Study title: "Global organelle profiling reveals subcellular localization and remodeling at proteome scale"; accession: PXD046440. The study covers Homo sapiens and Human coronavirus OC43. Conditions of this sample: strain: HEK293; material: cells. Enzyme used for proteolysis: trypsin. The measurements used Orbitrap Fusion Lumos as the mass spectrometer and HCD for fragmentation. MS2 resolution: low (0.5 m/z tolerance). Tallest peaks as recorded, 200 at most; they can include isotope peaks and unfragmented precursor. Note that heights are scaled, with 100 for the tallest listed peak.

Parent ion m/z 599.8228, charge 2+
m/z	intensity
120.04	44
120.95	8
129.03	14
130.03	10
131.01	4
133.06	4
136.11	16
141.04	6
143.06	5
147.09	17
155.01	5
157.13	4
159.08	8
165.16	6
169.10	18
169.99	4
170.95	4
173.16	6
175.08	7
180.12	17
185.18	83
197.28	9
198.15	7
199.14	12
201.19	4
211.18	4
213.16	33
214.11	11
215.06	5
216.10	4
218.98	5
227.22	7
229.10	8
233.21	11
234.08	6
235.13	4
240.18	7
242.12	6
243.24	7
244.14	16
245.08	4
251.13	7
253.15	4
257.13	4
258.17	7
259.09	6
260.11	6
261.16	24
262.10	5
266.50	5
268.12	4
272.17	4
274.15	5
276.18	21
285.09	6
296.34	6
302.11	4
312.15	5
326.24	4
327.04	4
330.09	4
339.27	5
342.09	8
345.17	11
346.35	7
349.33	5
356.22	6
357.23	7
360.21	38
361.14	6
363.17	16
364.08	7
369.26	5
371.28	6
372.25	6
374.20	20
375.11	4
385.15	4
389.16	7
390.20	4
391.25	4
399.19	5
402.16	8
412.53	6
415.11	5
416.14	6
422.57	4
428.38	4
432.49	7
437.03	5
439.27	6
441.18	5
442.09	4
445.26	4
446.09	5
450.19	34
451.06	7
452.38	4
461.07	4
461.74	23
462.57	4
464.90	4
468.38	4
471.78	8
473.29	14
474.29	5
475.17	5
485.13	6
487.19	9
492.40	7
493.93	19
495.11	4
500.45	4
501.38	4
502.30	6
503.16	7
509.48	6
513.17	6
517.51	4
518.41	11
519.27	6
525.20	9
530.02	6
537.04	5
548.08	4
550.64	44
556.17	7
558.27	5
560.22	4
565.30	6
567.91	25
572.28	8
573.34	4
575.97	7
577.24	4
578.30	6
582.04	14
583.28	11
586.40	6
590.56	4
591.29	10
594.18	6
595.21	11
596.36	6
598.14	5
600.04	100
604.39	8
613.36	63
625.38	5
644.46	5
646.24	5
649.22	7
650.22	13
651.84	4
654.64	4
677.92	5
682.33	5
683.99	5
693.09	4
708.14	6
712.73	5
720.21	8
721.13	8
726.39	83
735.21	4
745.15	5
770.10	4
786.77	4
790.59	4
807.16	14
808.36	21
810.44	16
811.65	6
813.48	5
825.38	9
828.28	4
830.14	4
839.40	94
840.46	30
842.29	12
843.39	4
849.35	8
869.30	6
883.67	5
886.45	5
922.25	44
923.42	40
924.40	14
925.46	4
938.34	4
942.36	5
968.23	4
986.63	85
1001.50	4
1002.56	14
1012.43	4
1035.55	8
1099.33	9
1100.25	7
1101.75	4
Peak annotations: y1 +K (147.09); y2 +E (276.18); y3 +S (363.17); y4 +S (450.19); y5 +Y (613.36); y6 +L (726.39); y7 +L (839.40); y8 +M(ox) (986.63); y8^2 (493.93); y9^2 +L (550.64); b2 +VL (213.16); b3 +M(ox) (360.21); b4 +L (473.29); b5 +L (586.40); y1-H2O (129.03); y2-H2O (258.17); y3-H2O (345.17); a2 (185.18); a4 (445.26); immonium Y (136.11); b3 isotope (361.14); y4 isotope (451.06); b4 isotope (474.29); y7 isotope (840.46)
Assignment: VLM(ox)LLYSSEK
Probability: 99%
Elemental formula: C54H91N11O17S
Theoretical neutral mass: 1197.6315 Da
Mass error: -0.4 ppm
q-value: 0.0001
Organism: Homo sapiens
Order not fixed by the main ion series: none